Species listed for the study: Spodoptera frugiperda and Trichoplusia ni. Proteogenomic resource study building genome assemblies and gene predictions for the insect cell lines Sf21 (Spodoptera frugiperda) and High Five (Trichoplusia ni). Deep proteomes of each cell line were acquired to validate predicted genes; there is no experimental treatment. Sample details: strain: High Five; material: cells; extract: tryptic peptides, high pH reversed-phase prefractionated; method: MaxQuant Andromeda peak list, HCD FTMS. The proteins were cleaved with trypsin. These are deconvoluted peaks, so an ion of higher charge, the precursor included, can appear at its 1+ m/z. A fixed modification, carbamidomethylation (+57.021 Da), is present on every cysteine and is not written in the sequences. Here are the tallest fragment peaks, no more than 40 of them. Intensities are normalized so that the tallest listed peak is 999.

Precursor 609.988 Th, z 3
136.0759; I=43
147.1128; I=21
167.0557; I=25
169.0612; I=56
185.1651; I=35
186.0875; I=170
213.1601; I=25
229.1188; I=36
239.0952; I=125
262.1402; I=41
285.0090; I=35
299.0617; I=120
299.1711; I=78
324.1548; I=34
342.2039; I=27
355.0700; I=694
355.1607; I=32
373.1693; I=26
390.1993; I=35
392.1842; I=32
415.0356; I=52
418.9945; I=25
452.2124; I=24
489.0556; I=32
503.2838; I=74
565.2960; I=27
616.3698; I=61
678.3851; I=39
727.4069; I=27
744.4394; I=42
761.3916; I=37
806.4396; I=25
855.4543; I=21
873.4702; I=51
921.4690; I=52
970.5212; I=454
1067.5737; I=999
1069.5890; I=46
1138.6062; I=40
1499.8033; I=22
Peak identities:
y1 +K	147.1128
y2 +D	262.1402
y3 +Q	390.1993
y4 +L	503.2838
y5 +L	616.3698
y7 +EQ	873.4702
y8 +P	970.5212
y9 +P	1067.5737
y10 +A	1138.6062
b2 +GQ	186.0875
b3 +L	299.1711
b7	761.3916
y3-NH3	373.1693
y6-NH3	727.4069
y7-H2O	855.4543
b2-NH3	169.0612
int LV-CO	185.1651
int LV	213.1601
int VE	229.1188
int PPE	324.1548
int LVE	342.2039
int PEQ	355.1607
int VEY	392.1842
int PPEQ	452.2124
int PPEQL	565.2960
int PPEQLL	678.3851
immonium Y	136.0759
Possible sequences:
1. GQLVEYAPPEQLLQDK: 0.99
Modified residues: none
Formula: C82H130N20O27
Matched intensity: 66%
Order taken from the database: G1-Q2, V4-Y6, E10-Q11